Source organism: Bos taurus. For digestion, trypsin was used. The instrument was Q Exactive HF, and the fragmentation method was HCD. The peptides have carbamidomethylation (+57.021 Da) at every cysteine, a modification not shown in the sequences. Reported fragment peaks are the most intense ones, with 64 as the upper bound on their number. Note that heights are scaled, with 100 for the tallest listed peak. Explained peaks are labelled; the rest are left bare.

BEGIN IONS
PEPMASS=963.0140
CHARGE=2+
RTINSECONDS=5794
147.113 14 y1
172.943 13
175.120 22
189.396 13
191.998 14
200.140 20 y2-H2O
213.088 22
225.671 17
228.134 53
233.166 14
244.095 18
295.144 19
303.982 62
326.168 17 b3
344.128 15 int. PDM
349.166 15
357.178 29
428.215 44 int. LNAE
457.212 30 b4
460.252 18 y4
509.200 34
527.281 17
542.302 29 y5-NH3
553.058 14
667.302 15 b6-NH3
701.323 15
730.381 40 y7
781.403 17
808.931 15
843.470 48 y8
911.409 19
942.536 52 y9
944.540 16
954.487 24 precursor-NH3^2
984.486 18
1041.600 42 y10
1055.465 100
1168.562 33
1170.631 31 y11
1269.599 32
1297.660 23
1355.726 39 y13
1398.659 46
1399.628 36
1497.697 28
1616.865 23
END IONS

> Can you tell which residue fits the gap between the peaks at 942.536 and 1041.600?
The two peaks differ by 99.064; this matches valine (V), residue mass 99.068.

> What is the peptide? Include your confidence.
LPDMLNAEVVLGNVQNAK - confident

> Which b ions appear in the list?
b3 and b4.